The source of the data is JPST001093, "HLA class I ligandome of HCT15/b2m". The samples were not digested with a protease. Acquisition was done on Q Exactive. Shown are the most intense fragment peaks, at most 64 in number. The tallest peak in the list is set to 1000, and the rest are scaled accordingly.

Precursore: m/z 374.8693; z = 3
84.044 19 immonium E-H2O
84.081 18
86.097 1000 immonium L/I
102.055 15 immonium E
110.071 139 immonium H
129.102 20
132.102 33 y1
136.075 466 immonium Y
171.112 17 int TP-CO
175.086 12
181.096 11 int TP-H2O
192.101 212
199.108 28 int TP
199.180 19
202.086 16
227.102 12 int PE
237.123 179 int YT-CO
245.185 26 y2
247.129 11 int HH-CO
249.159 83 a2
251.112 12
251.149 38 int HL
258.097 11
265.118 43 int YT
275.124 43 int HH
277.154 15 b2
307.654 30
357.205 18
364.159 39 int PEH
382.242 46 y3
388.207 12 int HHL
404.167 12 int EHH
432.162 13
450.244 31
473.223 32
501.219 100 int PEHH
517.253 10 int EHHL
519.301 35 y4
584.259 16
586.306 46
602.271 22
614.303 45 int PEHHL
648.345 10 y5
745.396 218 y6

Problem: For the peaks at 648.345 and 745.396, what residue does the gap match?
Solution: Gap 97.051: proline (P), residue mass 97.053.

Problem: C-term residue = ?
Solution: L/I, that is, leucine or isoleucine.

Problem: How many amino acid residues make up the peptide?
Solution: A total of 9 residues.

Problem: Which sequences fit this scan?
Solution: LYTPEHHLI
Posterior probability: 99%